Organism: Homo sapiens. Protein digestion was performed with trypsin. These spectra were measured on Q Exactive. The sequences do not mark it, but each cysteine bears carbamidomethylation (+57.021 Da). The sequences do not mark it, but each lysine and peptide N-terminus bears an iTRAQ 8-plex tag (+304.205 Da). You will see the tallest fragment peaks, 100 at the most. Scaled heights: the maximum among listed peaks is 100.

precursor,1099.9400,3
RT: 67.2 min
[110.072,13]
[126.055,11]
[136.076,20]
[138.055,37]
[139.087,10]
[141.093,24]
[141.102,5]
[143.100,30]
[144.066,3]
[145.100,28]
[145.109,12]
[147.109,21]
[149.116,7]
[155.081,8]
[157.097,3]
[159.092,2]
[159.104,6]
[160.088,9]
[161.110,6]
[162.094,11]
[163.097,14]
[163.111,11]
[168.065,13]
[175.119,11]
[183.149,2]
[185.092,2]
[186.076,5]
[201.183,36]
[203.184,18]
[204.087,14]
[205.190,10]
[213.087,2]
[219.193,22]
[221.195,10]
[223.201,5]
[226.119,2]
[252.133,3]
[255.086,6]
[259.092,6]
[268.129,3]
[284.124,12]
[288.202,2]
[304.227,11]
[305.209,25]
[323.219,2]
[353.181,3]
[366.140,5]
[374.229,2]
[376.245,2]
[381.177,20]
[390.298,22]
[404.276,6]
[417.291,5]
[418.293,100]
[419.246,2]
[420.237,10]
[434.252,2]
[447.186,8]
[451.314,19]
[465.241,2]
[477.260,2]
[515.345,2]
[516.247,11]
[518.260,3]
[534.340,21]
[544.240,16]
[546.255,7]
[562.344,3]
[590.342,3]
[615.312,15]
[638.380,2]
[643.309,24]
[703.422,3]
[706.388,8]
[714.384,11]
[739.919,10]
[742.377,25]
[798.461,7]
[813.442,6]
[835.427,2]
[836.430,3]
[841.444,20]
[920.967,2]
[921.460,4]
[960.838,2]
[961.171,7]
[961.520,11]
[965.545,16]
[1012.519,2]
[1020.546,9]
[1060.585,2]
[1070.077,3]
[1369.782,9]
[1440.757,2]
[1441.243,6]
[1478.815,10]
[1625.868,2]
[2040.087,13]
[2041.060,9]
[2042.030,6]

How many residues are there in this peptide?
It has 24 residues.

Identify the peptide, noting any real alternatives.
LPPGEYVVVPSTFEPNKEGDFVLR (99%)

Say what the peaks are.
b1 = 418.29; whole tag = 305.21; int(PPGEYV) = 643.31; a1 = 390.30; y4 = 534.34; imm Y = 136.08; int(PPGE) = 381.18; int(PPGEY) = 544.24; y15 = 2040.09; int(PGE) = 284.12; y1 = 175.12; b6 = 961.52; y10++ = 739.92; y10 = 1478.82; y15++ = 1020.55; int(PGEY) = 447.19; y6 = 706.39; b5 = 798.46; int(PGEYV) = 546.26; y16++ = 1070.08; int(PPG) = 252.13; y2 = 288.20; y23++ = 1440.76; b2 = 515.35; b7 = 1060.59; y7 = 835.43; y23+++ = 960.84